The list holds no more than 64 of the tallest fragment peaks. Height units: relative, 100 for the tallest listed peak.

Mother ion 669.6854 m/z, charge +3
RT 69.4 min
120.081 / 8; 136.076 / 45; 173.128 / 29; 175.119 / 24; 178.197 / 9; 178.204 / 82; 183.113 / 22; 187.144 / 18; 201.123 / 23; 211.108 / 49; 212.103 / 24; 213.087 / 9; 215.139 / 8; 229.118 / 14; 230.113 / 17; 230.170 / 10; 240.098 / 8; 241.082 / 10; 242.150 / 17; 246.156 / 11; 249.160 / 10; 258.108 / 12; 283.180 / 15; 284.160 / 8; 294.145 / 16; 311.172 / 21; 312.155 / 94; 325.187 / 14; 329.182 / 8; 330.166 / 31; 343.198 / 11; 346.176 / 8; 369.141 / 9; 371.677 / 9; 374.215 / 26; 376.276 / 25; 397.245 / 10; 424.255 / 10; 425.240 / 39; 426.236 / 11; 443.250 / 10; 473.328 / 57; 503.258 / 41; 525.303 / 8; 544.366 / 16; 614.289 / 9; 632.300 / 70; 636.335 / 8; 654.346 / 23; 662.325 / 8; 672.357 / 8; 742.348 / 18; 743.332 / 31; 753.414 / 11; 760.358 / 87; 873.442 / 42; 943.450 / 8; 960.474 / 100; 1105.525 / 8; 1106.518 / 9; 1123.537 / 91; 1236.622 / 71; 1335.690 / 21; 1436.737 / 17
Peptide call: (+42.01)-SVTLQTVLYSLQEEQAR
Probability: 99%
Competing matches: -
Chemical formula: C87H143N23O31; Calculated monoisotopic mass: 2006.0320 Da; Mass error: +1.2 ppm; Bond coverage: 15 of 16; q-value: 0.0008; Organism: Mus musculus; Order not fixed by the main ion series: S1-V2
Ion assignments: 175.12 [y1 +R] | 246.16 [y2 +A] | 374.22 [y3 +Q] | 503.26 [y4 +E] | 632.30 [y5 +E] | 760.36 [y6 +Q] | 873.44 [y7 +L] | 960.47 [y8 +S] | 1123.54 [y9 +Y] | 1236.62 [y10 +L] | 1335.69 [y11 +V] | 1436.74 [y12 +T] | 229.12 [b2 +(+42.01)-SV] | 330.17 [b3 +T] | 443.25 [b4 +L] | 672.36 [b6 +QT] | 614.29 [y5-H2O] | 742.35 [y6-H2O] | 743.33 [y6-NH3] | 371.68 [y6-H2O++] | 943.45 [y8-NH3] | 1105.53 [y9-H2O] | 1106.52 [y9-NH3] | 211.11 [b2-H2O] | 312.16 [b3-H2O] | 425.24 [b4-H2O] | 654.35 [b6-H2O] | 753.41 [b7-H2O] | 201.12 [a2] | 187.14 [TL-CO internal] | 212.10 [QT-H2O internal] | 215.14 [TL internal] | 230.11 [QT internal] | 240.10 [QE-H2O internal] | 242.15 [LQ internal] | 258.11 [QE internal] | 311.17 [QTV-H2O internal] | 325.19 [TLQ-H2O internal] | 329.18 [QTV internal] | 343.20 [TLQ internal] | 136.08 [Imm-Y]

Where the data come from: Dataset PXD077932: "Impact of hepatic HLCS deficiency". Species of origin: Mus musculus. Sample conditions: run type: fraction series; material: liver; genotype: Hlcs floxed; time: 24 h fasted; tmt mix: eGFP-injected control and iCre-injected Hlcs liver knockout; fraction: 1. Protease for the digest: trypsin. For these measurements the instrument was Orbitrap Fusion Lumos and fragmentation was done by HCD.